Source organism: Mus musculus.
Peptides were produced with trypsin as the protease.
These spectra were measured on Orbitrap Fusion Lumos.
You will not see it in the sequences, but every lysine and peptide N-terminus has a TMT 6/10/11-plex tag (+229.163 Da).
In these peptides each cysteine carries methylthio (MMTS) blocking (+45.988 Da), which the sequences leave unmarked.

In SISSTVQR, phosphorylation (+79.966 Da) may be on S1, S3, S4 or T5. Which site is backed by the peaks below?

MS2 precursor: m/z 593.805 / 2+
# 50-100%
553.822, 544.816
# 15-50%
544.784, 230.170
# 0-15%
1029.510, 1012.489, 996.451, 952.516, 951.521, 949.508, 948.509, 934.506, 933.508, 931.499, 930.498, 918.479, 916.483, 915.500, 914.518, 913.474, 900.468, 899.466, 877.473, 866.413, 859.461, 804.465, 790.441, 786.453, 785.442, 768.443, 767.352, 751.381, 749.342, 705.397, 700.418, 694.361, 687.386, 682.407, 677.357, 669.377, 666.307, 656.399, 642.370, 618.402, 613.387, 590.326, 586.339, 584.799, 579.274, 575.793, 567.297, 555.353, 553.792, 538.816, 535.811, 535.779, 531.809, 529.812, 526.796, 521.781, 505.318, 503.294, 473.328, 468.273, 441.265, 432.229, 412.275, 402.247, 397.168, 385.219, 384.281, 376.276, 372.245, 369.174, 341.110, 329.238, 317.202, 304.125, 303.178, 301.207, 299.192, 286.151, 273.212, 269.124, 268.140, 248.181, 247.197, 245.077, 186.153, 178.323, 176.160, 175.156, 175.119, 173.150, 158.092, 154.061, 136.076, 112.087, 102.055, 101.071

With the modification at S1, the peptide reads S[Phospho]ISSTVQR. Modification at S1 explains b1 at 397.168, y6 at 677.357 and y7 at 790.441; modification at S3 does not. The ions b1 at 397.168, y6 at 677.357 and y7 at 790.441 fit S1 and not S4. On the basis of b1 at 397.168, y6 at 677.357 and y7 at 790.441, the site that fits is S1, not T5.

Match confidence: near certain
Peak assignments:
- Q immonium, 101.071
- R-NH3 immonium, 112.087
- y1-NH3, 158.092
- y1, 175.119
- cleaved tag, 230.170
- y2-NH3, 286.151
- y2, 303.178
- a1, 369.174
- y3-NH3, 385.219
- b1, 397.168
- y3, 402.247
- b2-H3PO4, 412.275
- y4, 503.294
- parent-H3PO4++, 544.816
- b3-H2O, 579.274
- parent-H2O++, 584.799
- b4-H3PO4, 586.339
- y5, 590.326
- b4-H2O, 666.307
- y6, 677.357
- b5-H3PO4, 687.386
- b5-H2O, 767.352
- b6-H3PO4, 786.453
- y7, 790.441
- b7-H3PO4, 914.518
- b7, 1012.489